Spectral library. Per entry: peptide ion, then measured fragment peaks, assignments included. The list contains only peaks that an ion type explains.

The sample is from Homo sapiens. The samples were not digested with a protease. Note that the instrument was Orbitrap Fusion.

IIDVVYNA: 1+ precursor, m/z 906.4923
171.149 : 25 <VV-CO internal>; 187.108 : 110 <DV-CO internal>; 199.144 : 40 <VV internal>; 199.180 : 192 <a2>; 204.098 : 69 <y2>;
215.102 : 142 <DV internal>; 227.175 : 197 <b2>; 229.118 : 47 <ID internal>; 235.144 : 62 <VY-CO internal>; 263.138 : 77 <VY internal>;
278.113 : 81 <YN internal>; 314.171 : 258 <DVV internal>; 328.186 : 290 <IDV internal>; 342.202 : 999 <b3>; 362.207 : 19 <VVY internal>;
367.160 : 36 <y3>; 377.181 : 35 <VYN internal>; 413.275 : 276 <a4>; 427.254 : 196 <IDVV internal>; 441.270 : 310 <b4>;
449.202 : 19 <y4-NH3>; 477.233 : 59 <DVVY internal>; 512.343 : 30 <a5>; 540.338 : 41 <b5>
Confidence: fairly confident, 95%